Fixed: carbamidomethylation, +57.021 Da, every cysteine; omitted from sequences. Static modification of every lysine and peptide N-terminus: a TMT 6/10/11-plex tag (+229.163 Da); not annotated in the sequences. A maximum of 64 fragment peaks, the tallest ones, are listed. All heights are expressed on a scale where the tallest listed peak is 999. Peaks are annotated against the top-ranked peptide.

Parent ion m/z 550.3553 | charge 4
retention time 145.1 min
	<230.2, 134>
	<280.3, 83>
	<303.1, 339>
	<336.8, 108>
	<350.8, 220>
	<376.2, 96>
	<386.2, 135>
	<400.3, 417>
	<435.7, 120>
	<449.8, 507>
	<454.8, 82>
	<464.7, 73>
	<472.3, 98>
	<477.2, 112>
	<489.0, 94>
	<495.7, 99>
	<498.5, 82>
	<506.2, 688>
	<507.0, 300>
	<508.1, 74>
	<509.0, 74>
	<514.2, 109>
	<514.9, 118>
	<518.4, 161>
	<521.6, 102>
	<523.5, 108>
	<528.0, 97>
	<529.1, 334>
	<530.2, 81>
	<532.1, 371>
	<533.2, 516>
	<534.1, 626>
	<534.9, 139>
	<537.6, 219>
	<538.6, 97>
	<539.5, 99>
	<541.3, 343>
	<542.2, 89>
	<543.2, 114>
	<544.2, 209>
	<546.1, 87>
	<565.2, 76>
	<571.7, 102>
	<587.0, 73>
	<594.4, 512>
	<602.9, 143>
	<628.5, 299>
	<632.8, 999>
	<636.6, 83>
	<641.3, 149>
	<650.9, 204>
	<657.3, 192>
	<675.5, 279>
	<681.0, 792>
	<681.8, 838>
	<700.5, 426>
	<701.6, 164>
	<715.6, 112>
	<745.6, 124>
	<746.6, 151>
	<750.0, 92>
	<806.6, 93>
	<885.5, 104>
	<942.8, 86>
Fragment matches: 303.1: y2, 472.3: y6^2+, 594.4: y8^2+, 650.9: y9^2+, 750.0: y11^2+, 806.6: y12^2+, 350.8: b2^2+, 400.3: b3^2+, 449.8: b4^2+, 628.5: b7^2+, 632.8: b11^3+, 700.5: b2 or y10^2+
Peptide matches:
1. KLVVLPFPGKEQR - near certain, 99%
PTMs: only the fixed ones
Mass error: +0.1 ppm
Matched intensity: 30%
Bond coverage: 7 of 12
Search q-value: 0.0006
Protein: Fetuin-B (Fetub, Q9QX79)
Residues: 353-365
Organism: Rattus norvegicus
Precursor neutral mass: 2197.392 Da

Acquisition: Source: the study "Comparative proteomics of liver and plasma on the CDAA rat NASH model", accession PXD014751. Sample from Rattus norvegicus. Recorded for this sample: strain: Han Wistar (RjHan:WI); time: 12 weeks on diet; diet: CDAA and CSAA animals mixed in one TMT plex. Digestion was done with trypsin. MS/MS on Orbitrap Fusion Lumos, fragmentation by CID. Low-resolution MS/MS; allow 0.5 m/z on fragment masses.